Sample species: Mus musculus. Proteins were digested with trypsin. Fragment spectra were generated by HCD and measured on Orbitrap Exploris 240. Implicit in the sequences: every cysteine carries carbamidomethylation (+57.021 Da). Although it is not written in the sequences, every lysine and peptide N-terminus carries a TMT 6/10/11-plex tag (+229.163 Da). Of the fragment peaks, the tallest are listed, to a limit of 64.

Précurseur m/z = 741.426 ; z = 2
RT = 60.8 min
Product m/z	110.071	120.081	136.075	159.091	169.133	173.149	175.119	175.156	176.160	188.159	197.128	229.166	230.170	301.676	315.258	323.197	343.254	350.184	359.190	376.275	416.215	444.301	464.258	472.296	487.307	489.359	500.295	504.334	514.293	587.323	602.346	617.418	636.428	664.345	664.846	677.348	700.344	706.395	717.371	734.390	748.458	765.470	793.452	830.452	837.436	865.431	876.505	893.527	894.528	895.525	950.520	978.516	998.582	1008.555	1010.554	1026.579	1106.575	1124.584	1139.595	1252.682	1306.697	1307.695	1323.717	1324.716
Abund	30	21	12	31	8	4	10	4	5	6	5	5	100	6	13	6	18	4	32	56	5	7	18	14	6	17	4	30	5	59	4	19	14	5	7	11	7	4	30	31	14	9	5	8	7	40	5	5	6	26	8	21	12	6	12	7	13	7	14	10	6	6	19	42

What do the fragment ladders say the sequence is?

The precursor's neutral mass is 1480.837 Da, given m/z 741.426 and charge 2+.

y ions: C-terminus first, starting mass water plus a proton (19.018):
y1 376.275: +357.257 = K(+229.16)
y2 504.334: +128.059 = Q
y3 617.418: +113.084 = L/I
y4 748.458: +131.040 = M
y5 895.525: +147.067 = F
y6 1010.554: +115.029 = D
y7 1139.595: +129.041 = E
Spacing between the final y ion and MH+: 342.25 = L/I with the terminal +229.16

Series: b; read from: N-terminus; start: a proton (1.007):
b1 343.254: +342.247 = L/I with the terminal +229.16
b2 472.296: +129.042 = E
b3 587.323: +115.027 = D
b4 734.390: +147.067 = F
b5 865.431: +131.041 = M
b6 978.516: +113.085 = L/I
b7 1106.575: +128.059 = Q
Whole peptide (MH+, less water) minus the last b ion: 357.26 = K(+229.16)

The peptide assignment is LEDFMIQK, for which the calculated mass is 1480.837 Da. Telling L from I takes more than these masses.

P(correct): 99%
Ion assignments: 376.275 [y1+]; 504.334 [y2+]; 617.418 [y3+]; 748.458 [y4+]; 895.525 [y5+]; 1010.554 [y6+]; 1139.595 [y7+]; 343.254 [b1+]; 472.296 [b2+]; 587.323 [b3+]; 734.390 [b4+]; 865.431 [b5+]; 978.516 [b6+]; 1106.575 [b7+]; 487.307 [y2-NH3+]; 315.258 [a1+]; 444.301 [a2+]; 706.395 [a4+]; 837.436 [a5+]; 950.520 [a6+]; 120.081 [immonium F]; 230.170 [tag ion]
Probably co-isolated: RTDDIPVWDQEFLK/3 at m/z 740.74, with 489.359 [y2+]; 602.346 [b3+]; 636.428 [y3+]; 717.371 [b4+]; 765.470 [y4+]; 830.452 [b5+]; 893.527 [y5+]; 1008.555 [y6+]; 1026.579 [b7+]